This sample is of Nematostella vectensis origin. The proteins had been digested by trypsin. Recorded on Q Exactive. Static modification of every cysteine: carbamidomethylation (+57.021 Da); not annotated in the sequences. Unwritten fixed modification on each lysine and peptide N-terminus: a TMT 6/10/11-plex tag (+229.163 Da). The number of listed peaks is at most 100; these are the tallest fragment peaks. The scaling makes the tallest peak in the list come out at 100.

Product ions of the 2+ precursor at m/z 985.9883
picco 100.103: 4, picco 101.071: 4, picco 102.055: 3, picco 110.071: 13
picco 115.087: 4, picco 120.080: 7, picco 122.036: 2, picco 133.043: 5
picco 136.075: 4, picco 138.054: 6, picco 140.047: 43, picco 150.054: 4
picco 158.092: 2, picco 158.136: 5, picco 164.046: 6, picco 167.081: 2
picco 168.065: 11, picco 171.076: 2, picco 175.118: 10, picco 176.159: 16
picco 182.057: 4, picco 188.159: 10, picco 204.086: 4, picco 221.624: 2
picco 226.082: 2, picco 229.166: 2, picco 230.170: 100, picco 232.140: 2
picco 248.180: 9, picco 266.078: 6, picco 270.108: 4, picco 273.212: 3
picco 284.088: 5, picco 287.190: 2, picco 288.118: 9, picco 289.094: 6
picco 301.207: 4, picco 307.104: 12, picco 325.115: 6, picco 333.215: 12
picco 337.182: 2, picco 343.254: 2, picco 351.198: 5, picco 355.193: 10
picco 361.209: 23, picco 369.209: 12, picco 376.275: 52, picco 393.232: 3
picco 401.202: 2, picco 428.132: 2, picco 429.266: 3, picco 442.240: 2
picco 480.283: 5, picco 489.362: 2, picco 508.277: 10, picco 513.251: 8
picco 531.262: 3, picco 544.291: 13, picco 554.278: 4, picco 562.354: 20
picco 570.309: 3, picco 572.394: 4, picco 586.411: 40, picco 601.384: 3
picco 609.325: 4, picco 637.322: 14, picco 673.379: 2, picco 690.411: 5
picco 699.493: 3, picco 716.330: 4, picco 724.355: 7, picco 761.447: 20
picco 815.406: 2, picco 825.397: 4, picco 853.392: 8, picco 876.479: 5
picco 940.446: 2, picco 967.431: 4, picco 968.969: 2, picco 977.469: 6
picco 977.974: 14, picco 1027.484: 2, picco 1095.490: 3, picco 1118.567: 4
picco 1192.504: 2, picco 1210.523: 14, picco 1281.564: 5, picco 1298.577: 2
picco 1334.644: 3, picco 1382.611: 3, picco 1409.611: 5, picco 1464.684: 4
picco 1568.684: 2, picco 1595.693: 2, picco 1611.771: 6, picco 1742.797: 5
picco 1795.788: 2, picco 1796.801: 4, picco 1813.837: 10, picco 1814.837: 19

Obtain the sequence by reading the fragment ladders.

The precursor, m/z 985.9883 with charge state 2+, has neutral mass 1969.962 Da.

In the y series, reading runs from the C-terminus and begins at water plus a proton (19.018):
y1 376.275: +357.257 = K(+229.16)
y2 562.354: +186.079 = W
y3 690.411: +128.057 = Q
y4 761.447: +71.036 = A
y5 876.479: +115.032 = D
y7 1118.567: +242.088 = a gap (could be N + Q, in either order)
y9 1334.644: +216.077 = a gap (could be D + T, or E + S, in either order)
Between the last y ion and the whole peptide (MH+): 636.33 = a stretch of undetermined residues

The b series goes from the N-terminus, and its starting value is a proton (1.007):
b1 361.209: +360.202 = M with the terminal +229.16
b2 508.277: +147.068 = F
b3 637.322: +129.045 = E
b4 724.355: +87.033 = S
b5 853.392: +129.037 = E
b6 967.431: +114.039 = N
b7 1095.490: +128.059 = Q
b8 1210.523: +115.033 = D
b9 1281.564: +71.041 = A
b10 1409.611: +128.047 = Q
b11 1595.693: +186.082 = W
Subtracting water and the last b ion from MH+: 357.27 = K(+229.16)

Matched to MFESENQDAQWK, 1969.961 Da calc.

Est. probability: 99%
Peak annotations: 376.275 [y1]; 562.354 [y2]; 690.411 [y3]; 761.447 [y4]; 876.479 [y5]; 1118.567 [y7]; 1334.644 [y9]; 361.209 [b1]; 508.277 [b2]; 637.322 [b3]; 724.355 [b4]; 853.392 [b5]; 967.431 [b6]; 1095.490 [b7]; 1210.523 [b8]; 1281.564 [b9]; 1409.611 [b10]; 1595.693 [b11]; 673.379 [y3-NH3]; 1192.504 [b8-H2O]; 333.215 [a1]; 480.283 [a2]; 609.325 [a3]; 825.397 [a5]; 977.469 [precursor-NH3++]; 101.071 [imm(Q)]; 102.055 [imm(E)]; 120.080 [imm(F)]; 230.170 [intact tag]